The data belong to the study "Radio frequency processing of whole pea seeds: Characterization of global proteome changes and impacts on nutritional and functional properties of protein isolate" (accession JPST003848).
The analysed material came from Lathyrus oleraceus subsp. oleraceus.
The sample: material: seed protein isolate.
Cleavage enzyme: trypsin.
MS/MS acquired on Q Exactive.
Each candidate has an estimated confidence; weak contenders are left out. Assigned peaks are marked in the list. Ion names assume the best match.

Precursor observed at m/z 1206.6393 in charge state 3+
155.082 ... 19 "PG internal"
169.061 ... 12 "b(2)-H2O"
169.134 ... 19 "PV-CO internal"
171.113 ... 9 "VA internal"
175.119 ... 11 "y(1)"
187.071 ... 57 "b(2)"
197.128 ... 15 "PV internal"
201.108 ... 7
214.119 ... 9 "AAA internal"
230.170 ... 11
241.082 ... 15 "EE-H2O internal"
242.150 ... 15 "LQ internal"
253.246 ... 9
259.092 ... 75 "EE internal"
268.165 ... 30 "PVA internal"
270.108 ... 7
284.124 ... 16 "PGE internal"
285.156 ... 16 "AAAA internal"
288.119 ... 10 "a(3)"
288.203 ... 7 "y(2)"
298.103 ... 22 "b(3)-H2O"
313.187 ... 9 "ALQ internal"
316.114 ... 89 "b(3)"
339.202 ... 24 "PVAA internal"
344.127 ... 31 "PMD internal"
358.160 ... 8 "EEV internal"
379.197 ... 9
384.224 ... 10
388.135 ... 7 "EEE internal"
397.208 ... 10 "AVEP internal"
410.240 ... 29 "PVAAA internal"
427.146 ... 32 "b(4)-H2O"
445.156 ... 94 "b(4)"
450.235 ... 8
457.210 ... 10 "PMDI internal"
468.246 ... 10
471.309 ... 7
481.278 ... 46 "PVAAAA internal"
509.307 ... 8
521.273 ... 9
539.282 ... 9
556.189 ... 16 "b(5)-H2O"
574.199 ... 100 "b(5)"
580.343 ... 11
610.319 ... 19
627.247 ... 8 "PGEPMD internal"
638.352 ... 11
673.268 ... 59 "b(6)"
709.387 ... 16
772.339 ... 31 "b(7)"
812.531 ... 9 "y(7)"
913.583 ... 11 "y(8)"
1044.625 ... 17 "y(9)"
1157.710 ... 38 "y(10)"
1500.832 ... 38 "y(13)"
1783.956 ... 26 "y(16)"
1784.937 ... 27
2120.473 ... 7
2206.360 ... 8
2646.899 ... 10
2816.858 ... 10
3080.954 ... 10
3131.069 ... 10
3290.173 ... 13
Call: (ac)-SGEEEVVAAVEPVAAAAVIPGEPMDIMTALQLVLR
How sure: 0.90
Formula: C159H265N39O52S2
Calculated mass: 3616.8732 Da
Error: +6.3 ppm
Share of listed intensity explained: 81%
Source protein: 40S ribosomal protein S12 (KIW84_025165, A0A9D4YIF1)
Location: 2-36
Organism: Pisum sativum
Neutral mass: 3616.896 Da
Order not fixed by the main ion series: S1-G2, A8-I19, P20-E22, P23-D25, A29-V33